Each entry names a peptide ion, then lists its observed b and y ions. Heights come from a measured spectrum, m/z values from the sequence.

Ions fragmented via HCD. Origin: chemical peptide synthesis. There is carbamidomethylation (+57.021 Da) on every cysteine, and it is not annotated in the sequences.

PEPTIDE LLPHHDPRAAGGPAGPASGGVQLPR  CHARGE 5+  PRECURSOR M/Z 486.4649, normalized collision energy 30
136.59: 2 (y2 2+)
175.12: 9 (y1)
193.13: 1 (y3 2+)
227.18: 10 (b2)
257.16: 4 (y4 2+)
272.17: 34 (y2)
306.70: 4 (y5 2+)
363.72: 1 (y7 2+)
385.26: 33 (y3)
407.23: 1 (y8 2+)
408.22: 4 (b12 3+)
440.57: 4 (b13 3+)
461.29: 3 (b4)
464.25: 9 (b14 3+)
483.26: 11 (b15 3+)
491.28: 5 (y10 2+)
513.31: 75 (y4)
515.61: 2 (b16 3+)
519.79: 1 (y11 2+)
539.29: 1 (b17 3+)
555.31: 1 (y12 2+)
587.30: 1 (b19 3+)
606.31: 2 (b20 3+)
611.83: 100 (b12 2+)
639.33: 1 (b21 3+)
660.35: 2 (b13 2+)
660.85: 1 (y15 2+)
669.40: 12 (y6)
695.87: 13 (b14 2+)
696.37: 9 (y16 2+)
713.37: 22 (b6)
724.38: 71 (b15 2+)
726.43: 17 (y7)
808.43: 6 (b17 2+)
809.94: 1 (y18 2+)
813.46: 18 (y8)
884.49: 7 (y9)
908.96: 5 (b20 2+)

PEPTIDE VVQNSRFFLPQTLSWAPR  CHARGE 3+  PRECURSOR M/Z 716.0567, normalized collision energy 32
175.12: 30 (y1)
199.14: 21 (b2)
272.17: 65 (y2)
343.21: 22 (y3)
528.28: 48 (b5)
528.29: 48 (y9 2+)
529.29: 46 (y4)
616.32: 87 (y5)
658.36: 21 (y11 2+)
684.38: 16 (b6)
729.40: 49 (y6)
830.45: 86 (y7)
831.45: 37 (b7)
853.46: 6 (y14 2+)
910.48: 27 (y15 2+)
958.51: 31 (y8)
974.51: 43 (y16 2+)
978.52: 38 (b8)
1055.56: 84 (y9)
1091.60: 100 (b9)

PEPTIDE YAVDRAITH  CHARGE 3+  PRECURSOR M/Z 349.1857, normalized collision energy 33
156.08: 100 (y1)
235.11: 2 (b2)
257.12: 15 (y2)
299.18: 3 (y5 2+)
356.69: 3 (y6 2+)
406.22: 6 (y7 2+)
441.25: 1 (y4)
441.74: 9 (y8 2+)
597.35: 1 (y5)
712.37: 8 (y6)

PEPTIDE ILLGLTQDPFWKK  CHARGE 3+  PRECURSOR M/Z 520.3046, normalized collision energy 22
147.11: 1 (y1)
227.18: 27 (b2)
340.26: 2 (b3)
353.21: 3 (y5 2+)
397.28: 2 (b4)
525.27: 3 (y8 2+)
581.82: 1 (y9 2+)
610.33: 22 (y10 2+)
666.87: 100 (y11 2+)
705.41: 4 (y5)
723.41: 23 (y12 2+)
820.44: 1 (y6)
854.50: 1 (b8)

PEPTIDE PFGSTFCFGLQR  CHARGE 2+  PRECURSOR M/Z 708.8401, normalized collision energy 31
175.12: 18 (y1)
245.13: 45 (b2)
302.15: 30 (b3)
303.18: 5 (y2)
389.18: 12 (b4)
416.26: 3 (y3)
464.23: 2 (y7 2+)
473.28: 19 (y4)
490.23: 5 (b5)
620.35: 22 (y5)
637.30: 3 (b6)
660.31: 6 (y11 2+)
780.38: 52 (y6)
927.45: 40 (y7)
1028.50: 29 (y8)
1115.53: 23 (y9)
1172.55: 100 (y10)
1319.62: 36 (y11)

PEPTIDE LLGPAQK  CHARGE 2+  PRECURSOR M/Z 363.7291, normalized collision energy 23
147.11: 2 (y1)
222.13: 1 (y4 2+)
227.18: 20 (b2)
250.65: 1 (y5 2+)
275.17: 2 (y2)
284.20: 2 (b3)
307.19: 3 (y6 2+)
346.21: 1 (y3)
443.26: 5 (y4)
500.28: 100 (y5)
613.37: 21 (y6)

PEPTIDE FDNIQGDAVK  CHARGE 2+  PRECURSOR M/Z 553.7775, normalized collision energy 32
147.11: 24 (y1)
246.18: 11 (y2)
263.10: 67 (b2)
309.17: 1 (y6 2+)
317.22: 22 (y3)
365.71: 3 (y7 2+)
377.15: 69 (b3)
422.73: 1 (y8 2+)
432.25: 7 (y4)
489.27: 77 (y5)
490.23: 7 (b4)
617.33: 100 (y6)
730.41: 39 (y7)
844.45: 64 (y8)
861.37: 1 (b8)
959.48: 42 (y9)

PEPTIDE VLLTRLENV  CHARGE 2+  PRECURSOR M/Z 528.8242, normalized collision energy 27
118.09: 2 (y1)
213.16: 38 (b2)
232.13: 8 (y2)
326.24: 4 (b3)
361.17: 1 (y3)
413.26: 1 (b7 2+)
422.75: 4 (y7 2+)
427.29: 1 (b4)
470.28: 3 (b8 2+)
474.26: 1 (y4)
479.29: 2 (y8 2+)
583.39: 3 (b5)
630.36: 4 (y5)
696.48: 3 (b6)
731.40: 28 (y6)
825.52: 13 (b7)
844.49: 100 (y7)
939.56: 7 (b8)
957.57: 15 (y8)

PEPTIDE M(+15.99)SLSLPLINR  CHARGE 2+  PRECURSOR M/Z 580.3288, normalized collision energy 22
175.12: 2 (y1)
235.07: 34 (b2)
289.16: 10 (y2)
306.70: 1 (y5 2+)
348.16: 35 (b3)
363.24: 1 (y6 2+)
402.25: 4 (y3)
435.19: 13 (b4)
463.30: 1 (y8 2+)
515.33: 2 (y4)
548.27: 6 (b5)
612.38: 100 (y5)
645.33: 1 (b6)
725.47: 19 (y6)
758.41: 1 (b7)
812.50: 64 (y7)
871.50: 2 (b8)
925.58: 21 (y8)
985.54: 1 (b9)
1012.61: 5 (y9)

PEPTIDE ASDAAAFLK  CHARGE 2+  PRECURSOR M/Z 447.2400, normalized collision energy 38
147.11: 83 (y1)
159.08: 88 (b2)
260.20: 100 (y2)
274.10: 55 (b3)
345.14: 27 (b4)
407.27: 70 (y3)
416.18: 27 (b5)
478.30: 56 (y4)
549.34: 53 (y5)
620.38: 56 (y6)
735.40: 40 (y7)
822.44: 15 (y8)